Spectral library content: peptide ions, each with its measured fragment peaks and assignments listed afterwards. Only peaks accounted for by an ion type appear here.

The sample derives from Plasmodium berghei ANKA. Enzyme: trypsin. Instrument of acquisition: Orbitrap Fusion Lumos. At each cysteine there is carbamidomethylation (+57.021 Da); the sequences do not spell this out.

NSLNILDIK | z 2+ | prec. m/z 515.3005
129.103	25 = y1-H2O
130.087	23 = y1-NH3
147.113	34 = y1
174.088	54 = a2
202.083	63 = b2
260.198	61 = y2
297.157	21 = b3-H2O
375.225	22 = y3
456.246	24 = int. NILD
488.311	33 = y4
715.437	100 = y6
828.521	38 = y7
Estimated probability: 99%

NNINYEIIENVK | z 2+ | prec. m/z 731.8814
147.113	17 = y1
212.067	37 = b2-NH3
229.094	100 = b2
342.178	29 = b3
471.257	23 = y4-H2O
489.268	29 = y4
602.353	32 = y5
715.438	32 = y6
844.489	16 = y7
1007.540	30 = y8
1121.590	38 = y9
1234.678	21 = y10
Estimated probability: 99%